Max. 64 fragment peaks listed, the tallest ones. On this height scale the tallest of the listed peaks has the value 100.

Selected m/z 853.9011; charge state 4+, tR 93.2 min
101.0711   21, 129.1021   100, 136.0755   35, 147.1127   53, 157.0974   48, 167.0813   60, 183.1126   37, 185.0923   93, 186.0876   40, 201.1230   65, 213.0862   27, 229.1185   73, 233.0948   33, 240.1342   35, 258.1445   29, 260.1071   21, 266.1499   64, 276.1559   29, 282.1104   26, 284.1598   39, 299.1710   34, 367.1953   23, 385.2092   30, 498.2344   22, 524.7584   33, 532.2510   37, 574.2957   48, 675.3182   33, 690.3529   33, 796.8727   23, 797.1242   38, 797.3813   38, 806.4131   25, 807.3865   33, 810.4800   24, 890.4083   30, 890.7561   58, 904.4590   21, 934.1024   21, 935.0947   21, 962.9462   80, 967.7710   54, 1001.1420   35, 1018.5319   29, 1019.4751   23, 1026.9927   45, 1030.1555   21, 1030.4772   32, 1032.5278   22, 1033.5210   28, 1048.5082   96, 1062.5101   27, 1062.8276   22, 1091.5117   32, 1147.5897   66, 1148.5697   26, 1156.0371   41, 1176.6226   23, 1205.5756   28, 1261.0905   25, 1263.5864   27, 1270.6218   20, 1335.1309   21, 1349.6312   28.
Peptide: IDPSVTMMQVEEKPDVTYSDVGGC(cam)KEQIEK
Est. probability: 0.99
Next best: none in contention
Calculated monoisotopic mass: 3411.5884 Da
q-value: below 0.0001
Measured neutral mass: 3411.575 Da
Order not fixed by the main ion series: I1-D2, P3-V5, M8-Q9, P14-V16, T17-Y18, S19-D20, G22-I28
Ions assigned:
mz,ion
101.0711,imm(Q)
129.1021,y1-H2O+
136.0755,imm(Y)
147.1127,y1+
157.0974,VG internal
167.0813,PS-H2O internal
185.0923,PS internal
201.1230,a2+
213.0862,DP internal
229.1185,b2+
233.0948,TM internal
258.1445,y2-H2O+
260.1071,MQ internal
266.1499,PSV-H2O internal
276.1559,y2+
284.1598,PSV internal
385.2092,PSVT internal
524.7584,y9++
574.2957,y10++
675.3182,y12++
796.8727,y28++++
797.1242,y28++++ M+1
797.3813,y28++++ M+2
807.3865,y14++
890.4083,y23+++
934.1024,y24+++
962.9462,y17++
967.7710,y25+++
1026.9927,y18++
1048.5082,y9+
1091.5117,y19++
1147.5897,y10+
1156.0371,y20++
1205.5756,y21++
1261.0905,y22-NH3++
1335.1309,y23++
1349.6312,y12+

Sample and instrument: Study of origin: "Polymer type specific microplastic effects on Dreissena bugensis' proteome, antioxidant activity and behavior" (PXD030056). Origin (species): Dreissena rostriformis bugensis. Conditions of this sample: material: digestive gland. For digestion, trypsin was used. MS used: Q Exactive HF-X.